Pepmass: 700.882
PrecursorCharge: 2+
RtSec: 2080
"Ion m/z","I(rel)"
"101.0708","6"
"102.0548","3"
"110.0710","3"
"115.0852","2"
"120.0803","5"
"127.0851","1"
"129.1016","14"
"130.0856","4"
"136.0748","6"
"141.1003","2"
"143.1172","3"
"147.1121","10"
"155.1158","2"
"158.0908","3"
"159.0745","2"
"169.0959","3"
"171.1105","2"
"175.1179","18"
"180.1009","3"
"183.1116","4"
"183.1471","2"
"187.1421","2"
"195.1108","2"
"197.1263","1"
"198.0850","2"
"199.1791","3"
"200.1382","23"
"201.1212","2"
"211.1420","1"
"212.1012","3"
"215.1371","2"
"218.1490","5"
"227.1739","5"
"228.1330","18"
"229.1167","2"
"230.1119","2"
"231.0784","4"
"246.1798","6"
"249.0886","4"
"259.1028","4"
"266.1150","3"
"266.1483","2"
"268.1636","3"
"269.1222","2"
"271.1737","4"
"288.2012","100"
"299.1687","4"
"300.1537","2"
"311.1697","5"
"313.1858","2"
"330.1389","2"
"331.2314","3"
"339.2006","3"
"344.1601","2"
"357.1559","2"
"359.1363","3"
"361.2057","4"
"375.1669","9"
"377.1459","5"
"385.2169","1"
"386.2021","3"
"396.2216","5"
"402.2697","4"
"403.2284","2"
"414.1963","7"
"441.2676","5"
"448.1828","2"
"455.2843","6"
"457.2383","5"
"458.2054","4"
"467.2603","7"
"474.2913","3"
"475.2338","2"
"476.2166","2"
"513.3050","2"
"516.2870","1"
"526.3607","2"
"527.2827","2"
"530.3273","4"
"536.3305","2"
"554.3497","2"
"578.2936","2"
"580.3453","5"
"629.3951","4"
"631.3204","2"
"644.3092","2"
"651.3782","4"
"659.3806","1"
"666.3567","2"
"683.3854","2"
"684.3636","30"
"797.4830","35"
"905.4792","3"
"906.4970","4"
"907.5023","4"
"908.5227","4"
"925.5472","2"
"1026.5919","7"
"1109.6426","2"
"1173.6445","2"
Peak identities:
797.4830,y8
200.1382,a2
228.1330,b2
129.1016,y1-18
147.1121,y1
375.1669,b3
1026.5919,y10
467.2603,internal-PAVQA
101.0708,Q immonium
580.3453,internal-PAVQAL
218.1490,y2
377.1459,internal-M[+15.9949]TQ
311.1697,b3-64
396.2216,internal-QPAV
402.2697,y4
530.3273,y5
908.5227,y9-17
299.1687,internal-AVQ
629.3951,y6
458.2054,b4-18
130.0856,y1-17
268.1636,internal-PAV
331.2314,y3
359.1363,internal-M[+15.9949]TQ-18
925.5472,y9
313.1858,internal-QAL
201.1212,y2-17
513.3050,y5-17
357.1559,b3-18
476.2166,b4
Top hit: NLM[+15.9949]TQPAVQALAK - 99%
Chemical formula: C60H105N17O19S | Matched intensity: 37% | Bond coverage: 10 of 12 | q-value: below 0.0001 | Source protein: Eukaryotic translation initiation factor 3 subunit M (PTTT1_LOCUS25310, A0A8J9S7X9) | Residues: 238-250 | Taxon: Phaeodactylum tricornutum | Order taken from the database: N1-L2, P6-A7

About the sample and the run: The material is from Phaeodactylum tricornutum. The sample: material: cells. Proteolysis: trypsin. Acquisition instrument: Q Exactive Plus.